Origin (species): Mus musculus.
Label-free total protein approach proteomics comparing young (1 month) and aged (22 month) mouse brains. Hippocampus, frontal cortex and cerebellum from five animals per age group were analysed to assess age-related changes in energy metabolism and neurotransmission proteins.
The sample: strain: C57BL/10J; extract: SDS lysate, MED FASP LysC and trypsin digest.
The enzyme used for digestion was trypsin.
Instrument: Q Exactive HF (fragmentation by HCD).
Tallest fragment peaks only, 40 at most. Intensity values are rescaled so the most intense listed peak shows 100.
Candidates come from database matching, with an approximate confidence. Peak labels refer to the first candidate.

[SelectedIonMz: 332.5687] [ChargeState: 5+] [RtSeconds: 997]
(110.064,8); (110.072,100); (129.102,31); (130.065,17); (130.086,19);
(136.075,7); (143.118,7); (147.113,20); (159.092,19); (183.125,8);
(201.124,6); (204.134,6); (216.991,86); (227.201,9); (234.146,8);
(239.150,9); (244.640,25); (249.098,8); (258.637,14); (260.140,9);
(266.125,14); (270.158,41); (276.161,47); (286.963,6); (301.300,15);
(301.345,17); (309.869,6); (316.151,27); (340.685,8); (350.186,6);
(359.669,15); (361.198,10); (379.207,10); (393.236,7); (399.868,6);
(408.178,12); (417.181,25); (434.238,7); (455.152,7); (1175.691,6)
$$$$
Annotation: y1 at 147.113, y3 at 434.238, y6 3+ at 276.161, b2 at 266.125, b3 at 379.207, b4 2+ at 258.637, b5 2+ at 316.151, b6 2+ at 359.669, b7 2+ at 417.181, y1-H2O at 129.102, y1-NH3 at 130.086, b2-NH3 at 249.098, b3-H2O at 361.198, b7-H2O 2+ at 408.178, internal-VRH at 393.236, internal-HDSD at 455.152, imm(H) at 110.072, imm(W) at 159.092
Peptide candidates:
1. HQIHDSDVRHTWK	0.99
PTMs: none | Chemical formula: C72H107N25O21 | Intensity explained: 56% | Cleavages seen: 8 of 12 | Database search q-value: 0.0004 | From protein: Plexin-A1 (Plxna1, P70206)